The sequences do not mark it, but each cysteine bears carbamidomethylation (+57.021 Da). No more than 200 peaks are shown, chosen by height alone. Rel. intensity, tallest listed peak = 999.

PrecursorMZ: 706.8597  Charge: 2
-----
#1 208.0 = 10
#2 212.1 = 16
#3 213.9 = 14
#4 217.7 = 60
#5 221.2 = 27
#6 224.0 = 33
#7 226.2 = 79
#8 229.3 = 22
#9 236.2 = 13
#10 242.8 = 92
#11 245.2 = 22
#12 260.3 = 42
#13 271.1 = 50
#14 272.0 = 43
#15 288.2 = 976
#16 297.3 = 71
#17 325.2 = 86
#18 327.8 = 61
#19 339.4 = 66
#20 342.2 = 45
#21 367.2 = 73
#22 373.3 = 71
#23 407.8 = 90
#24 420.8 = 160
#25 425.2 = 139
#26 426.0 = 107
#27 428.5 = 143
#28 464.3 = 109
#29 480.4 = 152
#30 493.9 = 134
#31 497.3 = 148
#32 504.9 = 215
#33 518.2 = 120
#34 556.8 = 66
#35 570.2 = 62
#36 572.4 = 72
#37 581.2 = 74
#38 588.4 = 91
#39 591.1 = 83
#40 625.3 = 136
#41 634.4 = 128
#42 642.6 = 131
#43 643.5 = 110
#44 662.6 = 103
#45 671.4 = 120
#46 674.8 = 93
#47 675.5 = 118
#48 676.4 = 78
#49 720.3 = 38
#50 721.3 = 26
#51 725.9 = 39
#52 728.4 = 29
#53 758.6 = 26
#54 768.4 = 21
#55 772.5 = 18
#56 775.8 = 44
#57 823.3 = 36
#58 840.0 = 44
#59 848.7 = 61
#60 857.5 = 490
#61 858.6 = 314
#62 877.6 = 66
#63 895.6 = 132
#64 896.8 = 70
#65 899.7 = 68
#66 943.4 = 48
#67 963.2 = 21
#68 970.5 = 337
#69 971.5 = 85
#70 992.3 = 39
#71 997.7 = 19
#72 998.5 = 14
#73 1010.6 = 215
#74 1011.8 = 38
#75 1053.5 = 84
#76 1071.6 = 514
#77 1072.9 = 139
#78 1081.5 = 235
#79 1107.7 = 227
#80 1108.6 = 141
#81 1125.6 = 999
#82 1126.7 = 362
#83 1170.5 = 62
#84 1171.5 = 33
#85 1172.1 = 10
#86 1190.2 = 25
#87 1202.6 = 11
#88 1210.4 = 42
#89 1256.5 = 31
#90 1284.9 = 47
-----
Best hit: KNVTIHSDDDLR
Confidence: very high, 99%
Mods: none | Elemental formula: C58H97N19O22 | Theoretical neutral mass: 1411.7056 Da | From protein: Uncharacterized ABC transporter ATP-binding protein YhaQ (yhaQ, C0SPB4) | Taxon: Bacillus subtilis | Precursor neutral mass: 1411.705 Da | Residues whose order the peaks leave open: K1-V3, H6-D8, L11-R12
Fragment annotation:
1125.6	b10
288.2	y2
1071.6	y9
857.5	y7
1126.7	b10 iso1
970.5	y8
858.6	y7 iso1
1010.6	b9
425.2	b4-H2O
895.6	b8
518.2	y4
675.5	b6-H2O
325.2	b3-NH3
971.5	y8 iso1
1053.5	y9-H2O
226.2	b2-NH3
877.6	b8-H2O
342.2	b3

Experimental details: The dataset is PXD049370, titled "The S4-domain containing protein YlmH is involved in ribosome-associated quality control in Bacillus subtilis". Sampled organism(s): Bacillus subtilis subsp. subtilis str. 168. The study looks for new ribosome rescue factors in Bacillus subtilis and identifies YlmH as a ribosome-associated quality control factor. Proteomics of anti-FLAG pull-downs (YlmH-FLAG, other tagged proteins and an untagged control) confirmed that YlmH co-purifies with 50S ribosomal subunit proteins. The sample: strain: 168; material: cells; medium: LB; extract: anti-FLAG affinity pull-down, in-gel tryptic digest. The sample was digested using trypsin. These spectra were measured on Q Exactive Plus. Low-resolution MS/MS; allow 0.5 m/z on fragment masses.